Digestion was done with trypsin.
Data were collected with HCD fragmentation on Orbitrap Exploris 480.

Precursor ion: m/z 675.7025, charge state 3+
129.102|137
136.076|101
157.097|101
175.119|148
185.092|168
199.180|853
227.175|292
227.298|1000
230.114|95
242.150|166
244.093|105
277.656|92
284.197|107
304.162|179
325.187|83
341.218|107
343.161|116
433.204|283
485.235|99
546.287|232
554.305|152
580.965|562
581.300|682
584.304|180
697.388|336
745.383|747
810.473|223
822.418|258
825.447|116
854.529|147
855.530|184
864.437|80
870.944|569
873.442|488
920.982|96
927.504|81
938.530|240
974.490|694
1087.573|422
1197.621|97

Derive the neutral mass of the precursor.
The calculation (m/z − 1.00728) × 3 returns 2024.086 Da.

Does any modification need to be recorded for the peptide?
Negative.

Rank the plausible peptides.
1. IIGAVDQIQLTQAQLEER: very high

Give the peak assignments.
175.119: y1+
199.180: a2+
227.175: b2+
230.114: internal-TQ
242.150: internal-QI
244.093: internal-DQ
284.197: b3+
304.162: y2+
341.218: internal-IGAV
343.161: internal-VDQ
433.204: y3+
485.235: internal-DQIQ
546.287: y4+
697.388: b7+
745.383: y6+
810.473: b8+
873.442: y7+
938.530: b9+
974.490: y8+
1087.573: y9+
1197.621: y10-H2O+

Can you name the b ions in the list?
b2, b3, b7, b8 and b9.

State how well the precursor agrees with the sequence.
The error is -2.2 ppm relative to the theoretical m/z of 675.7040.